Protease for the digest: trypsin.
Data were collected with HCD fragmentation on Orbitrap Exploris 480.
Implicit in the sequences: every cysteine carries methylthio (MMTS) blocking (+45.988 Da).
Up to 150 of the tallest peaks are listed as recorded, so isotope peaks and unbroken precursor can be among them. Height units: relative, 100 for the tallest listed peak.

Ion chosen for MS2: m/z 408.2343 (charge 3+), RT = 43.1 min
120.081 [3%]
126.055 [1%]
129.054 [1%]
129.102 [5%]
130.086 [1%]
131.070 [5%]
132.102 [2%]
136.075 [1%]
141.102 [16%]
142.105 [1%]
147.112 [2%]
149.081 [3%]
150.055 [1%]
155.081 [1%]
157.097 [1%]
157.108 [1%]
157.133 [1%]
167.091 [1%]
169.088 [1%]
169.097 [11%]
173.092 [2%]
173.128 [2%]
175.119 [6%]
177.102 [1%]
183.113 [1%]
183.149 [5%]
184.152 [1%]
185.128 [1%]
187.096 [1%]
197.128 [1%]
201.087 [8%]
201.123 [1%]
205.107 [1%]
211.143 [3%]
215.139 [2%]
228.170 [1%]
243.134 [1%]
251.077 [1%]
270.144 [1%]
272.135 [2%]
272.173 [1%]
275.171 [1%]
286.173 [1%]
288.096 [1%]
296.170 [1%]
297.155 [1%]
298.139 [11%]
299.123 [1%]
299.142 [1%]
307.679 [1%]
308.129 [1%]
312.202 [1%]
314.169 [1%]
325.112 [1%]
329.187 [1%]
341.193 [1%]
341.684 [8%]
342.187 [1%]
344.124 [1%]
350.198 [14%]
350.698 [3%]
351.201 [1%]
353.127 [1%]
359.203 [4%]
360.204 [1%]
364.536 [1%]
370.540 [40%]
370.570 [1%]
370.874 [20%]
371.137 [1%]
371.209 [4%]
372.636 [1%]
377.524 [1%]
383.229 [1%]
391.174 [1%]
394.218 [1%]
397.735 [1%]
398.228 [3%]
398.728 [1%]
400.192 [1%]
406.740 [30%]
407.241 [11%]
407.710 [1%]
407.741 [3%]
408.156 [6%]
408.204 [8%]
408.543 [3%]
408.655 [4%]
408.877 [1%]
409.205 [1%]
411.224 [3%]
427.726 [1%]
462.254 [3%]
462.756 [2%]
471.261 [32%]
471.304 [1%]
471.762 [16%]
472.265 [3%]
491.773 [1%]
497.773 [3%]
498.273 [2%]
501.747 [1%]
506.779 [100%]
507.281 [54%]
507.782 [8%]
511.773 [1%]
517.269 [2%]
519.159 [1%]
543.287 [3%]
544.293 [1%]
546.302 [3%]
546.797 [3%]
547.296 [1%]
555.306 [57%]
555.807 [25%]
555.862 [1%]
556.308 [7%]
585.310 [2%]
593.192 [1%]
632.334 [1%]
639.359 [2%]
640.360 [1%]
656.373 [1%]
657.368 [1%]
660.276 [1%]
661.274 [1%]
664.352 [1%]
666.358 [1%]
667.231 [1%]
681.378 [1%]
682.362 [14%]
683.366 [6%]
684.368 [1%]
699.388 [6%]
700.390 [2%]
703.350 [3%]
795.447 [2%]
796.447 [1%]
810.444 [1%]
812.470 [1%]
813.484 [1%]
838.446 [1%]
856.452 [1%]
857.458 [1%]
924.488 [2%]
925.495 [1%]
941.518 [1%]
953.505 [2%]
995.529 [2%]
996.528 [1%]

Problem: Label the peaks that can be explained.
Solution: 175.119: y1, 359.203: y3, 699.388: y6, 350.198: y6^2, 812.470: y7, 941.518: y8, 471.261: y8^2, 506.779: y9^2, 555.306: y10^2, 370.540: y10^3, 211.143: b2, 411.224: b4, 157.108: y1-18, 341.193: y3-18, 585.310: y5-17, 681.378: y6-18, 682.362: y6-17, 341.684: y6-17^2, 795.447: y7-17, 397.735: y7-18^2, 398.228: y7-17^2, 924.488: y8-17, 462.254: y8-18^2, 995.529: y9-17, 497.773: y9-18^2, 546.302: y10-18^2, 546.797: y10-17^2, 183.149: a2, 383.229: a4, 141.102: int(PA-28), 169.097: int(PA), 173.092: int(AE-28), 201.087: int(AE), 215.139: int(EL-28), 243.134: int(EL), 298.139: int(PAE), 314.169: int(AEL), 142.105: int(PA-28) 13C, 184.152: a2 13C, 299.142: int(PAE) 13C, 342.187: y6-17^2 13C, 350.698: y6^2 13C, 351.201: y6^2 13C2, 360.204: y3 13C, 370.874: y10^3 13C, 371.209: y10^3 13C2, 398.728: y7-17^2 13C, 462.756: y8-18^2 13C, 471.762: y8^2 13C, 472.265: y8^2 13C2, 498.273: y9-18^2 13C, 507.281: y9^2 13C, 507.782: y9^2 13C2, 547.296: y10-17^2 13C, 555.807: y10^2 13C, 556.308: y10^2 13C2, 683.366: y6-17 13C, 684.368: y6-17 13C2, 700.390: y6 13C, 796.447: y7-17 13C, 925.495: y8-17 13C, 996.528: y9-17 13C

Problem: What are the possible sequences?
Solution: LPAELPSRPSR
Match probability: 99%